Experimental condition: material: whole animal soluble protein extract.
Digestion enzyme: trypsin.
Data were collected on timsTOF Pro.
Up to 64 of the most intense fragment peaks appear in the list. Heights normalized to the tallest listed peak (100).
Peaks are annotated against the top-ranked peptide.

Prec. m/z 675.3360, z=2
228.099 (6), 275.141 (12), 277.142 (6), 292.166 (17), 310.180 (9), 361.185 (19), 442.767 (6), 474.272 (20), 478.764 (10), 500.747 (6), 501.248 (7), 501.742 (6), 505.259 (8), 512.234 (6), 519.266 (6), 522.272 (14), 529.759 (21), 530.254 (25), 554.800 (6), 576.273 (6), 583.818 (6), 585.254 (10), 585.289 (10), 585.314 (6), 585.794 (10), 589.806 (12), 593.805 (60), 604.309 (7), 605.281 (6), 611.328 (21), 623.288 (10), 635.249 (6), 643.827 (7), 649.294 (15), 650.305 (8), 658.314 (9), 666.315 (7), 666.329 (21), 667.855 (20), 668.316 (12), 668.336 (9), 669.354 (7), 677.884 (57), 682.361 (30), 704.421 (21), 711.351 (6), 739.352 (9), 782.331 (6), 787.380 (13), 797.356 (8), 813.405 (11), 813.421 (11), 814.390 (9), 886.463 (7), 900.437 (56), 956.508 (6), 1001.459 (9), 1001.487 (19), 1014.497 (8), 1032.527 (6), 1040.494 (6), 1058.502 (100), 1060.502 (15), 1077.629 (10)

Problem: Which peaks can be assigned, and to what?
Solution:
| m/z | ion |
|---|---|
| 361.185 | y3+ +ADR |
| 474.272 | y4+ +L |
| 611.328 | y5+ +H |
| 682.361 | y6+ +A |
| 813.405 | y7+ +M |
| 900.437 | y8+ +S |
| 1001.487 | y9+ +T |
| 501.248 | y9++ |
| 1058.502 | y10+ +G |
| 529.759 | y10++ |
| 593.805 | y11++ +K |
| 292.166 | b2+ +YK |
| 668.316 | b6+ |
| 739.352 | b7+ +A |
| 1040.494 | y10-H2O+ |
| 585.289 | y11-NH3++ |
| 275.141 | b2-NH3+ |
| 650.305 | b6-H2O+ |
| 711.351 | a7+ |
| 666.329 | precursor-H2O++ |
| 585.794 | y11-NH3++ iso1 |

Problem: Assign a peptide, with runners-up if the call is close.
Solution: YKGTSMAHLADR (99%)

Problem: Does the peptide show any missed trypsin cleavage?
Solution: missed=1; after K2.